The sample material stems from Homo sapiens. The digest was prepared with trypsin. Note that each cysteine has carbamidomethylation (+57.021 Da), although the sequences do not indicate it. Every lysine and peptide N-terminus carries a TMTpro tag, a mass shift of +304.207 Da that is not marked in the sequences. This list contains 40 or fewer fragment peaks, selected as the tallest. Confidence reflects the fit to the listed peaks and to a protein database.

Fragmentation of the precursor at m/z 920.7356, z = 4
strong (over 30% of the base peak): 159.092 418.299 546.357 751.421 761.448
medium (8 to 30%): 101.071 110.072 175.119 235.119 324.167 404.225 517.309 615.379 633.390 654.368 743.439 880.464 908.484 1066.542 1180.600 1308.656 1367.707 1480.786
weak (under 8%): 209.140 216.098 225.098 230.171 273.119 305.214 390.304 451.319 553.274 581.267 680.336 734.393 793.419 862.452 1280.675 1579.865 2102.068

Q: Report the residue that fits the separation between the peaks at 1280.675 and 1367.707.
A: Taking the difference yields 87.032, in agreement with serine (S), residue mass 87.032.

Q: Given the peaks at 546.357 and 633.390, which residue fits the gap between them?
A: Observed 87.033, residue mass 87.032, matched to serine (S).

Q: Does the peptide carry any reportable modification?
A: Yes. What should be reported: oxidation on M5.

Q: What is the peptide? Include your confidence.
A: LQSQM[Oxidation]SGQQLVEQSHVVLSTLWEPHITQR
Confidence: confident

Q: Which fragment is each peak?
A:
ion	m/z
y6	751.421
b2	546.357
immonium W	159.092
b4	761.448
b1	418.299
immonium H	110.072
y5	654.368
y8	1066.542
internal PH	235.119
b5	908.484
y4	517.309
y3	404.225
immonium Q	101.071
y7	880.464
b3	633.390
b4-H2O	743.439
b3-H2O	615.379
y1	175.119
b9	1308.656
internal SHV	324.167
b8	1180.600
y11	1367.707
y12	1480.786
internal QS	216.098
y7-H2O	862.452
internal SH	225.098
whole tag	305.214
y13	1579.865
a1	390.304
y6-NH3	734.393
internal SGQ	273.119
y10	1280.675

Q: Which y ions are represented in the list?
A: y1, y3, y4, y5, y6, y7, y8, y10, y11, y12 and y13.